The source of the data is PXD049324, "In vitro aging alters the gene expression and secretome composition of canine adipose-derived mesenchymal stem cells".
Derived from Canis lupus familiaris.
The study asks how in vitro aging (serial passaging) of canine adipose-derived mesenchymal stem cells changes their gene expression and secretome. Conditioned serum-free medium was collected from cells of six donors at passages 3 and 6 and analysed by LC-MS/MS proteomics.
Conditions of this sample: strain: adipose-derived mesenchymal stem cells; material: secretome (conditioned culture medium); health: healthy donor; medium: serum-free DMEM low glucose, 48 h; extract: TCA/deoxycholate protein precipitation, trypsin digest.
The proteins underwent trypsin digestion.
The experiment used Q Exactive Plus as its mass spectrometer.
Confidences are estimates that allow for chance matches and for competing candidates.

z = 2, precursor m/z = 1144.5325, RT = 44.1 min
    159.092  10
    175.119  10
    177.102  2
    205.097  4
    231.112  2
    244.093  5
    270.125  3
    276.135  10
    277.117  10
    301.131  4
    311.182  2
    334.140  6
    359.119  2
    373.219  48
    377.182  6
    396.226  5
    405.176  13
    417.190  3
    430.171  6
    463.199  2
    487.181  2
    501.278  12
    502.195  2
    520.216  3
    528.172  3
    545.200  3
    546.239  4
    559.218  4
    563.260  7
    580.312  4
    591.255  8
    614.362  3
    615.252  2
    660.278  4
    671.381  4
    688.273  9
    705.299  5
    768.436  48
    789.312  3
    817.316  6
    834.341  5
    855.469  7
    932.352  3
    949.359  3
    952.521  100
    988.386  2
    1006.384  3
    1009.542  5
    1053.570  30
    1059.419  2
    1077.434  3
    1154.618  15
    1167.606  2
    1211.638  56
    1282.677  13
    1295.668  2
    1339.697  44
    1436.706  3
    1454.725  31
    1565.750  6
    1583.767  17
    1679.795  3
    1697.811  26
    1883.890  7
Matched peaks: [(175.119, "y1"), (373.219, "y3"), (501.278, "y4"), (614.362, "y5"), (671.381, "y6"), (768.436, "y7"), (855.469, "y8"), (952.521, "y9"), (1053.570, "y10"), (1154.618, "y11"), (1211.638, "y12"), (1282.677, "y13"), (1339.697, "y14"), (1454.725, "y15"), (1583.767, "y16"), (1697.811, "y17"), (1883.890, "y18"), (276.135, "b3"), (405.176, "b4"), (591.255, "b5"), (705.299, "b6"), (834.341, "b7"), (949.359, "b8"), (1006.384, "b9"), (1077.434, "b10"), (1436.706, "y15-H2O"), (1565.750, "y16-H2O"), (1679.795, "y17-H2O"), (688.273, "b6-NH3"), (817.316, "b7-NH3"), (988.386, "b9-H2O"), (1059.419, "b10-H2O"), (377.182, "a4"), (563.260, "a5"), (177.102, "int. GF-CO"), (205.097, "int. GF"), (244.093, "int. NE"), (277.117, "int. FE"), (301.131, "int. WN"), (334.140, "int. GFE"), (359.119, "int. NED"), (396.226, "int. PGLQ"), (430.171, "int. EWN"), (463.199, "int. FEW"), (520.216, "int. GFEW"), (545.200, "int. WNED"), (559.218, "int. EWNE"), (580.312, "int. PSPGLQ"), (159.092, "immonium W")]
Peptide: AGFEWNEDGAGTTPSPGLQPTR (confidence 0.99)
Modified residues: none
Elemental formula: C99H146N28O35
Theoretical neutral mass: 2287.0505 Da
Precursor mass error: -0.0 ppm
Bonds covered: 18 of 21
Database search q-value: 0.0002
Taxon: Canis lupus
Measured neutral mass: 2287.050 Da
Order taken from the database: A1-F3, P20-T21